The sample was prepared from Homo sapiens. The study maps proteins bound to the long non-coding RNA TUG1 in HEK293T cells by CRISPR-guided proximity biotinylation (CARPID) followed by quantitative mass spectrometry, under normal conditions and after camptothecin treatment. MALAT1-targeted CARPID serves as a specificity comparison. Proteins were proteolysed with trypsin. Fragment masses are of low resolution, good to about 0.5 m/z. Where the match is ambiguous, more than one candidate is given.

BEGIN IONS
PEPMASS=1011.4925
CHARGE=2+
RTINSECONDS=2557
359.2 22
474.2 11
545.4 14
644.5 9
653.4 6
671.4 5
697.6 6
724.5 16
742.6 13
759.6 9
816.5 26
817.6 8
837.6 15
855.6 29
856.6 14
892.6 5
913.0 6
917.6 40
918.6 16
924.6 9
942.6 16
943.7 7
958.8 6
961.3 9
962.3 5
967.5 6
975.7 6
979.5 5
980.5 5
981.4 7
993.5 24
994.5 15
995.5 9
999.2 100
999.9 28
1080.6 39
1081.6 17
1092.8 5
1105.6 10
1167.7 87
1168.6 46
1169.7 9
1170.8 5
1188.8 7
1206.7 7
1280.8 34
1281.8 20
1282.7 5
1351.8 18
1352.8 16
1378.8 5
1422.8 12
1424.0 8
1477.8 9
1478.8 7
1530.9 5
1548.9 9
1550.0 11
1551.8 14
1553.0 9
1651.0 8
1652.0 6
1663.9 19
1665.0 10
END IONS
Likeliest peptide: SAGGVVEAAISYTGDVADPSR
P(correct): 99%
Chemical formula: C85H136N24O33
Mass error: +0.1 ppm
Share of listed intensity explained: 73%
Cleavages seen: 14 of 20
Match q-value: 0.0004
Taxon: Homo sapiens
Measured neutral mass: 2020.970 Da
Termini: one end was not made by the enzyme
Annotation: 1167.7 y11, 1168.6 y11 isotope, 917.6 y9, 1080.6 y10, 1280.8 y12, 855.6 b10, 816.5 y8, 359.2 y3, 1281.8 y12 isotope, 1663.9 b18, 1351.8 y13, 1081.6 y10 isotope, 918.6 y9 isotope, 942.6 b11, 724.5 b9-H2O, 1352.8 y13 isotope, 837.6 b10-H2O, 856.6 b10 isotope, 545.4 y5, 1551.8 y15, 742.6 b9, 1422.8 y14, 474.2 y4, 1550.0 b17 isotope, 1105.6 b12, 1665.0 b18 isotope, 1548.9 b17, 1553.0 y15 isotope, 644.5 y6, 759.6 y7, 1477.8 b16, 924.6 b11-H2O, 1651.0 y16, 1424.0 y14 isotope, 817.6 y8 isotope, 1206.7 b13, 1188.8 b13-H2O, 1478.8 b16 isotope, 943.7 b11 isotope, 653.4 b8-H2O, 1652.0 y16 isotope, 1530.9 b17-H2O, 671.4 b8, 1378.8 b15